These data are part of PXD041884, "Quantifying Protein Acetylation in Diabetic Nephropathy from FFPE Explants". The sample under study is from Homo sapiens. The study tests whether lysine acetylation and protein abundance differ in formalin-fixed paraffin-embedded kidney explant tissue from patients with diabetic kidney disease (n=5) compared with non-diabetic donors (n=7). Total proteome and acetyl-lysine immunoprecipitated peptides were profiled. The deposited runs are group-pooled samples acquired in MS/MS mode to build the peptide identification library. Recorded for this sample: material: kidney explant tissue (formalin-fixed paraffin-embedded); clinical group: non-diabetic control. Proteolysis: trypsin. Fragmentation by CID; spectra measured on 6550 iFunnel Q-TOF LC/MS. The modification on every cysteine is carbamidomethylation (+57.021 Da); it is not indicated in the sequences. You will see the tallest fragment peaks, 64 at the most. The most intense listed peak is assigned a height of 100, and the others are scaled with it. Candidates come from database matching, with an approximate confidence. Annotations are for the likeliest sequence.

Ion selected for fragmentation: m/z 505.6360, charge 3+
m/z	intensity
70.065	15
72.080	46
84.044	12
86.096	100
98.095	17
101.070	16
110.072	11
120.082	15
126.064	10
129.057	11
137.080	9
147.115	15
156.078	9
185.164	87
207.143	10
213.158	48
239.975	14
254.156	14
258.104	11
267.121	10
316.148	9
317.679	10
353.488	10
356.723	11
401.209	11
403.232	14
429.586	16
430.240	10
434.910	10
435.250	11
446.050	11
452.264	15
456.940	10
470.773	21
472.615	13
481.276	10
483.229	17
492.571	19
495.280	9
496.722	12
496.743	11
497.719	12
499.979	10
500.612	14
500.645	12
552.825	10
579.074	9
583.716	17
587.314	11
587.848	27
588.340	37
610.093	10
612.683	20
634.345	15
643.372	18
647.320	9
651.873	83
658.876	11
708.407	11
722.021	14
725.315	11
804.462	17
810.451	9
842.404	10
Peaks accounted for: 147.115 is y1, 634.345 is y7, 317.679 is y7++, 804.462 is y9, 452.264 is y10++, 587.848 is y13++, 651.873 is y14++, 708.407 is y15++, 213.158 is b2, 185.164 is a2, 72.080 is Imm-V, 84.044 is Imm-Q-NH3, 86.096 is Imm-L/I, 101.070 is Imm-Q
Top candidate: VLQATVVAVGSGSK[Methyl]GK
Estimated probability: 0.35
Lower-ranked matches: none of these, 0.65
Neutral mass: 1513.886 Da